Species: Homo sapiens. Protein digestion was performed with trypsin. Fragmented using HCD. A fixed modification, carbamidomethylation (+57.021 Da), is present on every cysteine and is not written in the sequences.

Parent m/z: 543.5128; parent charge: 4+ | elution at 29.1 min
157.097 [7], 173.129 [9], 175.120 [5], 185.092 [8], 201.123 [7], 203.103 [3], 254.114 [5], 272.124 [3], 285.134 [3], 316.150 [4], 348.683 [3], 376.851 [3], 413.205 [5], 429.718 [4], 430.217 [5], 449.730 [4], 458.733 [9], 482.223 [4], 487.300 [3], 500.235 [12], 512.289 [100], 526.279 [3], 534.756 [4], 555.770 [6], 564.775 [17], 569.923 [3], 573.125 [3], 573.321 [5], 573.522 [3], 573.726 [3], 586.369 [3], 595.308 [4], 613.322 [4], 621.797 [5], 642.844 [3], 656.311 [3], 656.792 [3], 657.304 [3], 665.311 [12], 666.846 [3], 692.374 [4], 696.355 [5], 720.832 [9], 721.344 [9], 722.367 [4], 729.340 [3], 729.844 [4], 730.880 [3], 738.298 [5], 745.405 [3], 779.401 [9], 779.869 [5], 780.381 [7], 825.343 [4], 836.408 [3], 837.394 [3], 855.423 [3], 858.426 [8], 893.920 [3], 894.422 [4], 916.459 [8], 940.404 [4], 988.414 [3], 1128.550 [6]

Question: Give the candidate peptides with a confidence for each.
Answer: SPSIDLTQSNPDHSSSRSQK
Estimated probability: 0.99
Lower-ranked matches: none in contention

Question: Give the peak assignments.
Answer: {"y_6": 692.374, "y_7": 779.401, "y_8": 916.459, "y_8^2+": 458.733, "y_10": 1128.550, "y_10^2+": 564.775, "y_10^3+": 376.851, "y_11^2+": 621.797, "y_12^2+": 665.311, "y_13^2+": 729.340, "y_14^2+": 779.869, "y_15^2+": 836.408, "y_16^2+": 893.920, "b_2": 185.092, "b_3": 272.124, "b_5": 500.235, "b_6": 613.322, "y_8-18^2+": 449.730, "y_10-18^2+": 555.770, "y_12-18^2+": 656.311, "y_12-17^2+": 656.792, "y_13-17^2+": 720.832, "b_3-18": 254.114, "b_5-18": 482.223, "b_6-18": 595.308, "b_7-18": 696.355, "a_2": 157.097, "SID internal": 316.150, "PSID internal": 413.205, "y_13^2+ iso1": 729.844, "y_16^2+ iso1": 894.422}

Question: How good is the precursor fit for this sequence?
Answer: Theoretical m/z 543.5135; mass error -1.4 ppm.

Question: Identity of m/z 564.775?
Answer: m/z 564.775 is identified as y_10^2+, representing the last 10 residues (PDHSSSRSQK), charge 2+.